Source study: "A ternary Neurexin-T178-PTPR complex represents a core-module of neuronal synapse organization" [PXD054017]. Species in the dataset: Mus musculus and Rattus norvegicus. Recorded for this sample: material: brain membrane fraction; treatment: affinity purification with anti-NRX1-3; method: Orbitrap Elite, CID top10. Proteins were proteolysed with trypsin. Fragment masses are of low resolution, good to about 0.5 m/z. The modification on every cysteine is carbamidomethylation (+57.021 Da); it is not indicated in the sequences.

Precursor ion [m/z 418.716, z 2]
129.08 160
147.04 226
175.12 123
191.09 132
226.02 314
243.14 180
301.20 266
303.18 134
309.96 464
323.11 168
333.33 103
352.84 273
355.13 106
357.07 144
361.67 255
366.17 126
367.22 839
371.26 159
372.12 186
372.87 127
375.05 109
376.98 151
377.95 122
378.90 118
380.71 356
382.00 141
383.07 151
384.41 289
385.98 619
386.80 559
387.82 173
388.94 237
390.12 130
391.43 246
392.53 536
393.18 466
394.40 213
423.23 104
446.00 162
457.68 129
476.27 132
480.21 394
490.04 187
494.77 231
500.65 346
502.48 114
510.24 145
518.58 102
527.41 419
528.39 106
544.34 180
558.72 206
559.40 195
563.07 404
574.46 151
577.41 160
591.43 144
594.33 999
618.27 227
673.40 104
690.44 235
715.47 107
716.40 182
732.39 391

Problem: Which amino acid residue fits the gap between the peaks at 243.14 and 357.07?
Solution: The distance between the peaks is 113.93, which fits the residue mass of asparagine (N), 114.04.

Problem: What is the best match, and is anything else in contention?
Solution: NQNIGYK
Estimated confidence: confident, 99%
Alternative assignments: nothing close

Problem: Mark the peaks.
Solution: 129.08 y1-H2O, 147.04 y1, 226.02 b2-NH3, 243.14 b2, 309.96 y2, 357.07 b3, 367.22 y3, 480.21 y4, 510.24 b5-NH3, 527.41 b5, 528.39 b5 M+1, 594.33 y5, 690.44 b6

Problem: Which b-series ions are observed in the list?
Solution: b2, b3, b5 and b6.

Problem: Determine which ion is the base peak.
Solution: The m/z 594.33 peak is y5, meaning the last 5 residues (NIGYK), charge 1+.

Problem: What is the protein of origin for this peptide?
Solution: Small conductance calcium-activated potassium channel protein 2 (Kcnn2, P58390, Mus musculus), residues 374 to 380 (shared; other genes: 4).